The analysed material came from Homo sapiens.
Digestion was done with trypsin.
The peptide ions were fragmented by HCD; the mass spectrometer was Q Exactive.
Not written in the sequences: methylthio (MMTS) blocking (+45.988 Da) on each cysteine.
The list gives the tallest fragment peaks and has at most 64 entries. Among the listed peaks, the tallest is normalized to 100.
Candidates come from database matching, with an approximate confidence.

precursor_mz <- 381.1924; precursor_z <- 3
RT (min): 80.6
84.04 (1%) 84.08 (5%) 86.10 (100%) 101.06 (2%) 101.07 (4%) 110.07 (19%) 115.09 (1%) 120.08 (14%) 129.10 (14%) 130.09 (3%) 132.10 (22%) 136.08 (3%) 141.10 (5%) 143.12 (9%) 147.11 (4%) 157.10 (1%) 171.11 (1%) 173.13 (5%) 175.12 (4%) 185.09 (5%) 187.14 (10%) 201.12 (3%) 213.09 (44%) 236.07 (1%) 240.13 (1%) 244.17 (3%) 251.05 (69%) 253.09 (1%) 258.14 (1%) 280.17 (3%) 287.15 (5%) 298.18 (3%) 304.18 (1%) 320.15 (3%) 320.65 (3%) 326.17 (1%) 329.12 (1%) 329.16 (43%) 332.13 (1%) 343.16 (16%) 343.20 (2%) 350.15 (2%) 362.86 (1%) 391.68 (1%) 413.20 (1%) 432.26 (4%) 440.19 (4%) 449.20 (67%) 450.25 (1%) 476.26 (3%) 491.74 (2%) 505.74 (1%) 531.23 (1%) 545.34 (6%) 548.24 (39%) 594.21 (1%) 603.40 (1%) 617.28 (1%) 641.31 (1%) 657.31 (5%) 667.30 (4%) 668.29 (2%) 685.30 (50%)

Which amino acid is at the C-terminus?
Residue: leucine or isoleucine (L/I).

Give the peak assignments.
132.10 (y1 +I) | 304.18 (b2 +FR) | 548.24 (b4 +ED) | 685.30 (b5 +H) | 343.16 (b5²⁺) | 391.68 (b6²⁺ +P) | 449.20 (b7²⁺ +D) | 505.74 (b8²⁺ +L) | 287.15 (b2-NH3) | 531.23 (b4-NH3) | 667.30 (b5-H2O) | 668.29 (b5-NH3) | 440.19 (b7-H2O²⁺) | 657.31 (a5) | 185.09 (int PD-CO) | 213.09 (int PD) | 253.09 (int DH) | 326.17 (int PDL) | 350.15 (int DHP) | 84.04 (imm(E-H2O)) | 86.10 (imm(L/I)) | 110.07 (imm(H)) | 120.08 (imm(F))

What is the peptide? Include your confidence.
FREDHPDLI (confidence 99%)

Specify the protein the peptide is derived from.
Nucleolar transcription factor 1 (UBTF, P17480), residues 179 to 187.